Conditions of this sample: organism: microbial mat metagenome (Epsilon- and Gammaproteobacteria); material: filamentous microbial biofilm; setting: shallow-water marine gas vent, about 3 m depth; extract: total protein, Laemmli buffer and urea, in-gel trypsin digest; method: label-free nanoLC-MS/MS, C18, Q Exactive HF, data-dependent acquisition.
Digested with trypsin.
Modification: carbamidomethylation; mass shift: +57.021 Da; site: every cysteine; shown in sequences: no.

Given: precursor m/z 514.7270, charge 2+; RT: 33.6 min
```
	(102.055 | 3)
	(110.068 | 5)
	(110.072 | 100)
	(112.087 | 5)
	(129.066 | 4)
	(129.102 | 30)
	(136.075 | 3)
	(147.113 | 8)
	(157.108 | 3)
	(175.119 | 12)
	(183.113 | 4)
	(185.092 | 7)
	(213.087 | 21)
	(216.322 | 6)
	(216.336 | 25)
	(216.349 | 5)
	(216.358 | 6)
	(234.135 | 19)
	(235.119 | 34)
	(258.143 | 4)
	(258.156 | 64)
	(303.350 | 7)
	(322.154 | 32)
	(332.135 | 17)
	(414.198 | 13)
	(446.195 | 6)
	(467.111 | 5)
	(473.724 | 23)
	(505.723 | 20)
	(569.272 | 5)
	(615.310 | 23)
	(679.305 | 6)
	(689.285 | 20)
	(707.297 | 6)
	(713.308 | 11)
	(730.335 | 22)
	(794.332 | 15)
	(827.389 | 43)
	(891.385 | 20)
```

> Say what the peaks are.
| m/z | ion |
|---|---|
| 175.119 | y1 +R |
| 322.154 | y2 +M[Oxidation] |
| 679.305 | y5 +IED |
| 794.332 | y6 +D |
| 891.385 | y7 +P |
| 446.195 | y7²⁺ |
| 235.119 | b2 +HP |
| 707.297 | b6 |
| 157.108 | y1-H2O |
| 258.156 | y2-CH4SO |
| 615.310 | y5-CH4SO |
| 730.335 | y6-CH4SO |
| 827.389 | y7-CH4SO |
| 414.198 | y7-CH4SO²⁺ |
| 332.135 | b3-H2O |
| 689.285 | b6-H2O |
| 505.723 | prec-H2O²⁺ |
| 185.092 | internal PD-CO |
| 213.087 | internal PD |
| 102.055 | immonium E |
| 110.072 | immonium H |
| 112.087 | immonium R-NH3 |

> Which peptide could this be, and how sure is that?
HPDIEDM[Oxidation]R
Confidence: 0.98

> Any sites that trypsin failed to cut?
Count: 0.

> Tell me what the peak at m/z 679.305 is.
It is y5 at m/z 679.305: the last 5 residues (IEDMR), charge 1+.